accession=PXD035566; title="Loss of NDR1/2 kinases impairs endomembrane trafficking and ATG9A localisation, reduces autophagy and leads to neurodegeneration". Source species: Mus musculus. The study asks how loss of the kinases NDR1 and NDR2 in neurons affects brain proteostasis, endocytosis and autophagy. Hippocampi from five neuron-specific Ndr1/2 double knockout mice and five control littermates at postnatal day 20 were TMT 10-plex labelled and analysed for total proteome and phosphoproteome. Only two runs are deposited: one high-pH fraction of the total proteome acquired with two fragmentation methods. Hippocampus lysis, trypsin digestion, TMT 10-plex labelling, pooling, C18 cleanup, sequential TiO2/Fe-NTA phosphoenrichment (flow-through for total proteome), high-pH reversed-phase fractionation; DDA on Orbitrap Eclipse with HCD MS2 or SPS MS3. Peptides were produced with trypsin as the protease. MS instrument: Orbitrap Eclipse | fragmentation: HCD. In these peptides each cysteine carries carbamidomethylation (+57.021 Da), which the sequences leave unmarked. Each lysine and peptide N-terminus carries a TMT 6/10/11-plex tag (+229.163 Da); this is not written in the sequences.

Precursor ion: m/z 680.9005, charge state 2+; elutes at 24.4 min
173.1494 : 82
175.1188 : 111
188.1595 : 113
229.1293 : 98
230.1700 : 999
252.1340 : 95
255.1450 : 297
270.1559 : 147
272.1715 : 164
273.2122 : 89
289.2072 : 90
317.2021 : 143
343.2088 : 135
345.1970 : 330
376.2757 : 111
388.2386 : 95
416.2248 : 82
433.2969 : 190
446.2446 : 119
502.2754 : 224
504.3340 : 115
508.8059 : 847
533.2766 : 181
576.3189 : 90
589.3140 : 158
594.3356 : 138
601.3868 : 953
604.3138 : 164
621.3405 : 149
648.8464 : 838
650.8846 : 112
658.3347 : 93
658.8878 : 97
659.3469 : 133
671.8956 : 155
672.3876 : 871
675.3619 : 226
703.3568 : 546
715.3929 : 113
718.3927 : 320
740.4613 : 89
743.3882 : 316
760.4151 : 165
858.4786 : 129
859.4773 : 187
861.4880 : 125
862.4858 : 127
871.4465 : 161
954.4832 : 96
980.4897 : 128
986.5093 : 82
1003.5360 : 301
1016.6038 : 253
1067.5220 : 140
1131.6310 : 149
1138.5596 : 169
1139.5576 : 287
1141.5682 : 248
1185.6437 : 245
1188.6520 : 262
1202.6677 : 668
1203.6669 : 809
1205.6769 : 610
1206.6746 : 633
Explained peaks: whole tag = 230.1700, y4+ = 601.3868, precursor-NH3++ = 672.3876, y8++ = 508.8059, b1+ = 345.1970, b5-NH3+ = 743.3882, y8+ = 1016.6038, y2+ = 433.2969, b3+ = 533.2766, b5+ = 760.4151, b4+ = 604.3138, precursor-H2O++ = 671.8956, a1+ = 317.2021, b2+ = 446.2446, y3+ = 504.3340, y1+ = 376.2757, a4+ = 576.3189, y5-NH3+ = 740.4613, internal TSAR = 416.2248
Candidate: DTSARPAGK (99%)
Monoisotopic mass: 1359.7876 Da
Species: Mus musculus
Measured neutral mass: 1359.786 Da
Residues the ladder does not order: none
Likely also present: SANSNPAM[Oxidation]APR/2 at m/z 680.85, with y1+ = 175.1188, y2+ = 272.1715, y3+ = 343.2088, b2+ = 388.2386, b4+ = 589.3140, y6+ = 658.3347, b5+ = 703.3568, b7+ = 871.4465